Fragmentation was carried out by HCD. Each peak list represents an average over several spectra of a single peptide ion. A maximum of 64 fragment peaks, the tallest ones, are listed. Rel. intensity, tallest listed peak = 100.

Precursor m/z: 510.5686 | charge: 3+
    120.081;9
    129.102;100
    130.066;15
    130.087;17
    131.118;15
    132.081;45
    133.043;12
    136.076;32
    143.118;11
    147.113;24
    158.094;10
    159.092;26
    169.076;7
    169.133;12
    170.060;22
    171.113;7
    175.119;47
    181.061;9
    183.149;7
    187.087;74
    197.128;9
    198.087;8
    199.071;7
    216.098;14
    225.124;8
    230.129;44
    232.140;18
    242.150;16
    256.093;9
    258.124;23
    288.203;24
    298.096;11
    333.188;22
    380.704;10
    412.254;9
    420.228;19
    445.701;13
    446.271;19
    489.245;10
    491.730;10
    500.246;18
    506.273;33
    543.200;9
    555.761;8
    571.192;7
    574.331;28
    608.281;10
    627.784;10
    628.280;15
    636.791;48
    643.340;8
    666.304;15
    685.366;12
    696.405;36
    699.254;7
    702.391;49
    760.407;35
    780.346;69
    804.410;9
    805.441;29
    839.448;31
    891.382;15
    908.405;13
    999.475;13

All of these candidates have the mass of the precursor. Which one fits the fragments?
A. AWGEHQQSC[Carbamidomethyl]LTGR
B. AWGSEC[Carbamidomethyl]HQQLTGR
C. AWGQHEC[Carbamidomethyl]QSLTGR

Candidate B.

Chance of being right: 99%
Peak labels: 175.119 -> y1 | 232.140 -> y2 | 333.188 -> y3 | 446.271 -> y4 | 574.331 -> y5 | 702.391 -> y6 | 839.448 -> y7 | 420.228 -> y7++ | 999.475 -> y8 | 500.246 -> y8++ | 608.281 -> y10++ | 636.791 -> y11++ | 258.124 -> b2 | 158.094 -> y1-NH3 | 685.366 -> y6-NH3 | 491.730 -> y8-NH3++ | 555.761 -> y9-H2O++ | 627.784 -> y11-H2O++ | 628.280 -> y11-NH3++ | 230.129 -> a2 | 133.043 -> immonium C(cam) | 159.092 -> immonium W